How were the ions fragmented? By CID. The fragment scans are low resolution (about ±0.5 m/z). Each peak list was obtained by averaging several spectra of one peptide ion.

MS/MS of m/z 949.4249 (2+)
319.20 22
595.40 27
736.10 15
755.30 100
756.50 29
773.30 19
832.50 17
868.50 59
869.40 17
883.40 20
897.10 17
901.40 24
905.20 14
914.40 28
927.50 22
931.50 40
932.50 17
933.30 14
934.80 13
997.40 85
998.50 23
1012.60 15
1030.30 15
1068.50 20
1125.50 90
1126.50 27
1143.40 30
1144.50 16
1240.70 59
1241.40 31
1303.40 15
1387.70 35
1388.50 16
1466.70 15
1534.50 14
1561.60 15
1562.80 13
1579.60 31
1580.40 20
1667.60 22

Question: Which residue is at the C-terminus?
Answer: Arginine, symbol R.

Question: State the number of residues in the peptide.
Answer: Peptide length = 16 residues.

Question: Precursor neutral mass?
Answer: 1896.835 Da [(m/z − 1.00728) × 2].

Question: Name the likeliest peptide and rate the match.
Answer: FSEFFDGAEIC[Carbamidomethyl]YISGR
Estimated probability: 0.99

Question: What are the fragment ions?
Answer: {"319.20": "y3", "595.40": "y5", "755.30": "y6", "773.30": "b6", "832.50": "y14++", "868.50": "y7", "869.40": "y7 isotope", "883.40": "b8-H2O", "901.40": "b8", "997.40": "y8", "998.50": "y8 isotope", "1030.30": "b9", "1068.50": "y9", "1125.50": "y10", "1126.50": "y10 isotope", "1143.40": "b10", "1144.50": "b10 isotope", "1240.70": "y11", "1303.40": "b11", "1387.70": "y12", "1388.50": "y12 isotope", "1466.70": "b12", "1534.50": "y13", "1561.60": "b13-H2O", "1579.60": "b13", "1580.40": "b13 isotope"}

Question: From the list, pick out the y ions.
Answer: y3, y5, y6, y7, y8, y9, y10, y11, y12, y13 and y14.

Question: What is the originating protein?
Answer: Probable ATP-dependent RNA helicase prh1 (prh1, Q03319), residues 256 to 271.